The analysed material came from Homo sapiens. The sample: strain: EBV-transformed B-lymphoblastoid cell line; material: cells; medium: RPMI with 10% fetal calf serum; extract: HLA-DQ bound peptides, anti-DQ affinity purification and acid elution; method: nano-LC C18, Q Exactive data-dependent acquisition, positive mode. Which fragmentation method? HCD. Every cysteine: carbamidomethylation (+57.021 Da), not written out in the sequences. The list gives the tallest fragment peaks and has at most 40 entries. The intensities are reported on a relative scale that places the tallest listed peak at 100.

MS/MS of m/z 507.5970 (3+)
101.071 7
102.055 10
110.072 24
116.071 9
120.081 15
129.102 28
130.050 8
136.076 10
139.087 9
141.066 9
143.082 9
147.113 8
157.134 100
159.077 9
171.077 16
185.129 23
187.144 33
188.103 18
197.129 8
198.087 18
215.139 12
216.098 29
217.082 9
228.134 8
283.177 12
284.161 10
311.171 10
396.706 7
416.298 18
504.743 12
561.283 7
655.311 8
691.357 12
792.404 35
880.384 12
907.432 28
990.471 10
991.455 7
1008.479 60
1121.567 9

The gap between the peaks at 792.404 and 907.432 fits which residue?
Gap: 115.028 | Match: aspartate (D) | Residue mass: 115.027

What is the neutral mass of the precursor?
1519.769 Da = 3 × (m/z − 1.00728).

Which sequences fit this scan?
ALNTITDTCDRIK (prob. 0.99)

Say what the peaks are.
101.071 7 unassigned
102.055 10 unassigned
110.072 24 unassigned
116.071 9 unassigned
120.081 15 unassigned
129.102 28 y1-H2O
130.050 8 unassigned
136.076 10 unassigned
139.087 9 unassigned
141.066 9 unassigned
143.082 9 unassigned
147.113 8 y1
157.134 100 a2
159.077 9 unassigned
171.077 16 unassigned
185.129 23 b2
187.144 33 int. TI-CO
188.103 18 int. NT-CO
197.129 8 int. TI-H2O
198.087 18 int. NT-H2O
215.139 12 int. TI
216.098 29 int. NT
217.082 9 int. TD
228.134 8 int. LN
283.177 12 unassigned
284.161 10 unassigned
311.171 10 unassigned
396.706 7 y6²⁺
416.298 18 y3
504.743 12 y8²⁺
561.283 7 y9²⁺
655.311 8 unassigned
691.357 12 y5
792.404 35 y6
880.384 12 unassigned
907.432 28 y7
990.471 10 unassigned
991.455 7 y8-NH3
1008.479 60 y8
1121.567 9 y9